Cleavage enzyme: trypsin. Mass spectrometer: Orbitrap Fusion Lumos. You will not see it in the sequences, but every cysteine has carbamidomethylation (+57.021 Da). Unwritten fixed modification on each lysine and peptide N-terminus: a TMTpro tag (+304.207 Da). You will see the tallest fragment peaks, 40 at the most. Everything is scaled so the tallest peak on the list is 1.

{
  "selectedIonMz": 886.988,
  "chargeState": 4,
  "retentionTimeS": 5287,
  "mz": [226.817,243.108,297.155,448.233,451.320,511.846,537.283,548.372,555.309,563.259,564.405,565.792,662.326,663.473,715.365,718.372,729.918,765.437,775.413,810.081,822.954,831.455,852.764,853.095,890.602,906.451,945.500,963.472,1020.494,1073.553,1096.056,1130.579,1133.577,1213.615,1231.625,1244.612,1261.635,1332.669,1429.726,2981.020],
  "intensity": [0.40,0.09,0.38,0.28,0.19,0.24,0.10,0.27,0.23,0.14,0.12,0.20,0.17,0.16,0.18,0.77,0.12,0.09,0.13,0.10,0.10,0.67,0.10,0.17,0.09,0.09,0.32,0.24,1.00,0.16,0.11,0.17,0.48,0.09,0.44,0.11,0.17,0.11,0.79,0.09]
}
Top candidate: SKLENMFANMTEGEVHEVNIVLK (confidence 0.90)
Modified residues: only the fixed ones
Explained intensity: 16%
Neutral mass: 3543.923 Da
Order not shown by the fragments: S1-F7, N9-E14, V15-E17, N19-I20
Fragment matches: y1 at 451.320, y2 at 564.405, y3 at 663.473, y5 at 890.602, b7++ at 729.918, b8++ at 765.437, b14++ at 1096.056, b17+++ at 852.764, y19-NH3++ at 1231.625, b17+++ 13C at 853.095
Looks chimeric with: SYYINQGTPAQLGGMLVDMAAR/3 at m/z 887.45, with y4 at 448.233, b2 at 555.309, y5 at 563.259, y6 at 662.326, b3 at 718.372, y7 at 775.413, b4 at 831.455, y8 at 906.451, b5 at 945.500, y9 at 963.472, y10 at 1020.494, b6 at 1073.553, b7 at 1130.579, y11 at 1133.577, y12 at 1261.635, y14 at 1429.726